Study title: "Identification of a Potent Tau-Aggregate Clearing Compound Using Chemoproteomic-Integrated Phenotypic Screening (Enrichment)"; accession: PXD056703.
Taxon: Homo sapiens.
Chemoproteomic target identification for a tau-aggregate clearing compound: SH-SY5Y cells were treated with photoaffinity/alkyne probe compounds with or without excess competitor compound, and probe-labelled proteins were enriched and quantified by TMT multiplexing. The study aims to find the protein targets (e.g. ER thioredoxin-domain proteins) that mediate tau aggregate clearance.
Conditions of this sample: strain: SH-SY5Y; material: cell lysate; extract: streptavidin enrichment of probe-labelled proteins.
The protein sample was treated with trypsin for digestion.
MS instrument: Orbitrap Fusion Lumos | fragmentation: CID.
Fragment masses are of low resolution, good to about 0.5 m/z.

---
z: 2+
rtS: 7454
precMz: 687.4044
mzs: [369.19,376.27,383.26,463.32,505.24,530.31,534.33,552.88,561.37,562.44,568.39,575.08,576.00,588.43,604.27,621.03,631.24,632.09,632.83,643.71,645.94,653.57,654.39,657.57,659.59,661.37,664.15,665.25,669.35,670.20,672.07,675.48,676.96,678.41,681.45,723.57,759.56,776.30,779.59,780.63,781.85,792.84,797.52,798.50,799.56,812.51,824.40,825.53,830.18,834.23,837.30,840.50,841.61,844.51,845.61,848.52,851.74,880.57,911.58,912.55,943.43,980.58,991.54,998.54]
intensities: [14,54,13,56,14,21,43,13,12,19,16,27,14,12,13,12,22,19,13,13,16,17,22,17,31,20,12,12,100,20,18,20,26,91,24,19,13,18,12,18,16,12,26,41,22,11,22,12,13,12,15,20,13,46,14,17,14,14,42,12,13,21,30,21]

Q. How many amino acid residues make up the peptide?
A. 10 amino acid residues.

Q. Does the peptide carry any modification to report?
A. Yes, specifically a TMT 6/10/11-plex tag on K10.

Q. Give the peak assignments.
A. 376.27 is y1, 383.26 is b4, 463.32 is y2, 530.31 is b5, 534.33 is y3, 678.41 is parent-H2O++, 681.45 is y4, 840.50 is b7, 841.61 is b7 isotope, 844.51 is y5, 845.61 is y5 isotope, 911.58 is b8, 912.55 is b8 isotope, 991.54 is y6, 998.54 is b9

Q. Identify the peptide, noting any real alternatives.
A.
1) VVALFYFASK(tmt) (confidence 0.99)

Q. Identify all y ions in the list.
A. y1, y2, y3, y4, y5 and y6.

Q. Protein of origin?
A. Apoptosis regulator BAX (BAX, Q07812), residues 110 to 119.

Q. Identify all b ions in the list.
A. b4, b5, b7, b8 and b9.

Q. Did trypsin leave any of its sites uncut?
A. None.